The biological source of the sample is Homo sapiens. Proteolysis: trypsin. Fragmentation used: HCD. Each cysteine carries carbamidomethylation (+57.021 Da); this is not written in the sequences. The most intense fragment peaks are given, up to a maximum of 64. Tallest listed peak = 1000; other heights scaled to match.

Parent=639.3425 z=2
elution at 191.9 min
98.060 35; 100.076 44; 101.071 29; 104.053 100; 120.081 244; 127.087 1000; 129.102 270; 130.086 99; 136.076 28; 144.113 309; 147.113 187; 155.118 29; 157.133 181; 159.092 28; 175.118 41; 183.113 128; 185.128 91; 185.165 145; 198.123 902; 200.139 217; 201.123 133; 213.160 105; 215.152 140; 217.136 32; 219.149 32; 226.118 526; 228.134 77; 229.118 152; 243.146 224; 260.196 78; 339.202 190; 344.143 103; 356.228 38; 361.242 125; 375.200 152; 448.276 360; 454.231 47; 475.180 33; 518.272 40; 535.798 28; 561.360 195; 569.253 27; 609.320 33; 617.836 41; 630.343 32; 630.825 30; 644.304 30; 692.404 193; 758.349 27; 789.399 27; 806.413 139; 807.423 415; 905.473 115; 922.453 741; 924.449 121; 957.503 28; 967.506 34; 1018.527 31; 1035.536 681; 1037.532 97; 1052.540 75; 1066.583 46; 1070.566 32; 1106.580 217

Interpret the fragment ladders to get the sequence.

For precursor m/z 639.3425 and charge 2+: neutral mass 1276.670 Da.

y series, reading in from the C-terminus, initial value water plus a proton (19.018):
y1 147.113: +128.095 = K
y2 260.196: +113.083 = L/I
y3 361.242: +101.046 = T
y4 448.276: +87.034 = S
y5 561.360: +113.084 = L/I
y6 692.404: +131.044 = M
y7 807.423: +115.019 = D
y8 922.453: +115.030 = D
y9 1035.536: +113.083 = L/I
y10 1106.580: +71.044 = A
Between the last y ion and the whole peptide (MH+): 171.10 = K with the terminal +43.01

The b-ion series, read from the N-terminus, with a start of 1.007 (one proton):
b2 243.146: +242.139 = tentatively E + L/I, or K + N, order unknown
b3 356.228: +113.082 = L/I

The match is [+43.0058]-KALDDMISTLK (calculated mass 1276.670 Da). The ladders do not distinguish L from I.

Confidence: good
Annotated peaks: y1 = 147.113, y2 = 260.196, y3 = 361.242, y4 = 448.276, y5 = 561.360, y6 = 692.404, y7 = 807.423, y8 = 922.453, y9 = 1035.536, y9²⁺ = 518.272, y10 = 1106.580, b2 = 243.146, b3 = 356.228, y1-H2O = 129.102, y1-NH3 = 130.086, b2-NH3 = 226.118, b3-NH3 = 339.202, b4-NH3 = 454.231, b5-NH3 = 569.253, a1 = 144.113, a2 = 215.152, precursor-NH3²⁺ = 630.825, internal AL-CO = 157.133, internal IS-H2O = 183.113, internal AL = 185.128, internal IS = 201.123, internal LD = 229.118, internal LDD = 344.143, immonium M = 104.053